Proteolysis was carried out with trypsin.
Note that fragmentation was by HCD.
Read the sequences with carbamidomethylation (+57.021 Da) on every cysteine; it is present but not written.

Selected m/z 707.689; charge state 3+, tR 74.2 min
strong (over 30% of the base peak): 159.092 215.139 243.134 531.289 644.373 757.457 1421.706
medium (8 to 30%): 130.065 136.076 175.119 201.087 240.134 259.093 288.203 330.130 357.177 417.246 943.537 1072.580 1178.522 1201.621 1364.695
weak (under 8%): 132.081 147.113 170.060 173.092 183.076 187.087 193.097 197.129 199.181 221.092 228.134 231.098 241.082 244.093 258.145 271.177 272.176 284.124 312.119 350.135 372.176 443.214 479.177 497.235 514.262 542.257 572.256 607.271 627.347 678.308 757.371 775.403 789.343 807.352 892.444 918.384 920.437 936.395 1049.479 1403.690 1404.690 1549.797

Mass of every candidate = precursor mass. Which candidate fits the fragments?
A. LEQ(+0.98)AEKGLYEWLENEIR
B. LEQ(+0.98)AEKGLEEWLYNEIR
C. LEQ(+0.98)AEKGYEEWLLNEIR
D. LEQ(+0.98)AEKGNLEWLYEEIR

Which one? C, LEQ(+0.98)AEKGYEEWLLNEIR.

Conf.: almost certain
Fragment ions:
mz,ion
159.09,Imm-W
644.37,y5
757.46,y6
215.14,a2
531.29,y4
1421.71,y11
243.13,b2
288.20,y2
175.12,y1
943.54,y7
136.08,Imm-Y
240.13,EK-H2O internal
1178.52,b10
1072.58,y8
1201.62,y9
357.18,LNE internal
201.09,Q(+0.98)A internal
259.09,EQ(+0.98) internal
330.13,EQ(+0.98)A internal
1364.70,y10
417.25,y3
372.18,b3
312.12,EQ(+0.98)A-H2O internal
244.09,NE internal
514.26,y4-NH3
258.15,EK internal
271.18,y2-NH3
1049.48,b9
228.13,LN internal
775.40,y12²⁺
173.09,Q(+0.98)A-CO internal
757.37,b7
1549.80,y12
443.21,b4
920.44,b8
627.35,y5-NH3
572.26,b5
241.08,EQ(+0.98)-H2O internal
1404.69,y11-NH3
479.18,GYEE internal
231.10,EQ(+0.98)-CO internal
193.10,GY-CO internal
350.14,GYE internal
892.44,a8
221.09,GY internal
1403.69,y11-H2O